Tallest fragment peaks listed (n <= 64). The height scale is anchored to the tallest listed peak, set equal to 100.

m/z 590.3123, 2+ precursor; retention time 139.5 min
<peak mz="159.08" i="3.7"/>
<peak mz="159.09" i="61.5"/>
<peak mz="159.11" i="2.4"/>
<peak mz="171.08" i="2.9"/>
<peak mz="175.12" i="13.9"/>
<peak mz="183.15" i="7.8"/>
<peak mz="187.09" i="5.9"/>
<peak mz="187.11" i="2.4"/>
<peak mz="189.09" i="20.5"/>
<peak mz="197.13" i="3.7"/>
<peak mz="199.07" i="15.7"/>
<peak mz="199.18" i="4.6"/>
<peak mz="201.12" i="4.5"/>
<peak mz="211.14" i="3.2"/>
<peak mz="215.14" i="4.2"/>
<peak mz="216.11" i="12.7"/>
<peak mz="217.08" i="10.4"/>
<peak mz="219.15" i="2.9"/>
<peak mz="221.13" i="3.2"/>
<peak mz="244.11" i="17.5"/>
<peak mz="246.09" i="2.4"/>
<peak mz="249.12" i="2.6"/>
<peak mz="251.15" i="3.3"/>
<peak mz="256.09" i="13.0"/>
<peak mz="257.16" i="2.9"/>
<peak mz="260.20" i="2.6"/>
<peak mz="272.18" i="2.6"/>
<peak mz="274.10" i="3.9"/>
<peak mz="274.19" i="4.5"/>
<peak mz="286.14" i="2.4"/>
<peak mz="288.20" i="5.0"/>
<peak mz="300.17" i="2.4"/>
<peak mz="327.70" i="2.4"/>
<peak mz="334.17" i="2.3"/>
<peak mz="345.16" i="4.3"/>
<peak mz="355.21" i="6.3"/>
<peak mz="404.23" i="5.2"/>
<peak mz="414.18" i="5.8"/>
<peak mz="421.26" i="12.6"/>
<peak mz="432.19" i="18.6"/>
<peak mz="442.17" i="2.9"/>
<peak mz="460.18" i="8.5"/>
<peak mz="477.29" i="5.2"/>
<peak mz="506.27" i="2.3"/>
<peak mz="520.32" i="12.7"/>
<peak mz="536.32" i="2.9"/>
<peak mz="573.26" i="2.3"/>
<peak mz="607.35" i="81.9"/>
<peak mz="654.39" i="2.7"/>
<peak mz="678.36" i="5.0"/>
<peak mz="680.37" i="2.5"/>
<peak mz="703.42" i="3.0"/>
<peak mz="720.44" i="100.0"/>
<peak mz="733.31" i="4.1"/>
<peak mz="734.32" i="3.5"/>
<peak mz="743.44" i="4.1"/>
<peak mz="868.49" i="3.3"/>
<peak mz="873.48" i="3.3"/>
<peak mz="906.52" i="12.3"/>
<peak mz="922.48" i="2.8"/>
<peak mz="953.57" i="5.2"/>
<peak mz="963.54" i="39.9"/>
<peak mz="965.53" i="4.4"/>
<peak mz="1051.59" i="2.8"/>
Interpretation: DTGWLSVFVR - 99%
Elemental formula: C55H82N14O15
Precursor error: +1.4 ppm
Cleavages seen: 8 of 9
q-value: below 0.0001
Protein's organism: Aquifex aeolicus
Order not fixed by the main ion series: D1-T2
Fragment ions: 159.08 -> internal TG, 159.09 -> immonium W, 159.11 -> internal SV-CO, 175.12 -> y1, 187.11 -> internal SV, 189.09 -> a2, 199.07 -> b2-H2O, 201.12 -> internal LS, 216.11 -> internal GW-CO, 217.08 -> b2, 244.11 -> internal GW, 256.09 -> b3-H2O, 257.16 -> y2-NH3, 272.18 -> internal WL-CO, 274.10 -> b3, 274.19 -> y2, 300.17 -> internal WL, 334.17 -> internal SVF, 345.16 -> internal TGW, 404.23 -> y3-NH3, 421.26 -> y3, 432.19 -> a4, 442.17 -> b4-H2O, 460.18 -> b4, 520.32 -> y4, 573.26 -> b5, 607.35 -> y5, 703.42 -> y6-NH3, 720.44 -> y6, 906.52 -> y7, 963.54 -> y8

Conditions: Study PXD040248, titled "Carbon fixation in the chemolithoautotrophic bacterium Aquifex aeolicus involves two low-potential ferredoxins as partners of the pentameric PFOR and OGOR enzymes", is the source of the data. Origin (species): Aquifex aeolicus. Sample conditions: strain: VF5; material: cells; medium: SME mineral medium with thiosulfate under H2/CO2; time: late exponential phase; extract: total protein extract (5% SDS), S-Trap digestion. Proteins were proteolysed with trypsin. Fragment spectra were generated by HCD and measured on Q Exactive.